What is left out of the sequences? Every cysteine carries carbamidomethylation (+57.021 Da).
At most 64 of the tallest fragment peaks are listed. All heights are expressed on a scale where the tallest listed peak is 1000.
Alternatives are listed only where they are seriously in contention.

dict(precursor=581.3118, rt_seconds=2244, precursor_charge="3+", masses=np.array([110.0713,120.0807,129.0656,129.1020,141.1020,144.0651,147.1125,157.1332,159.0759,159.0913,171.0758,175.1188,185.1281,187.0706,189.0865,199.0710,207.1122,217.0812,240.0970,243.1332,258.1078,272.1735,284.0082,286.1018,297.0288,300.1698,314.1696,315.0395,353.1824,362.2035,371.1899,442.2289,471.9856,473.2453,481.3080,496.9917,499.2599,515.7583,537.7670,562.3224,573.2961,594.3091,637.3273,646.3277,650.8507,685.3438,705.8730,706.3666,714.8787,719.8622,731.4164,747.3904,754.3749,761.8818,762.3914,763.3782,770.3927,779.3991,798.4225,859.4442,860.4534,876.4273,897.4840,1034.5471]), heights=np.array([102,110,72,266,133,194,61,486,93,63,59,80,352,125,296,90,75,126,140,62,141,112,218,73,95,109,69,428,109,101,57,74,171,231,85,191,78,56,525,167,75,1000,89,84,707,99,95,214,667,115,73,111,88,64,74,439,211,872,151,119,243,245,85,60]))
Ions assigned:
m/z 157.1332: a2
m/z 175.1188: y1
m/z 185.1281: b2
m/z 240.0970: int. EQ-H2O
m/z 243.1332: int. LE
m/z 258.1078: int. EQ
m/z 272.1735: y2
m/z 300.1698: y5-NH3++
m/z 314.1696: b3
m/z 353.1824: int. LEQ-H2O
m/z 371.1899: int. LEQ
m/z 442.2289: b4
m/z 473.2453: y8++
m/z 537.7670: y9++
m/z 594.3091: y10++
m/z 650.8507: y11++
m/z 705.8730: y12-H2O++
m/z 706.3666: y12-NH3++
m/z 714.8787: y12++
m/z 770.3927: y13-H2O++
m/z 779.3991: y13++
Match: ALEQLLENNTTRSPR (0.99)
Mods: none; Molecular formula: C72H124N24O26; Error: +1.0 ppm; Protein: Zinc finger FYVE domain-containing protein 1 (ZFYVE1, Q9HBF4); Location: 377-391; Taxon: Homo sapiens

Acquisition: The sample was sourced from Homo sapiens. Proteins were digested with trypsin. Peptides were fragmented with HCD.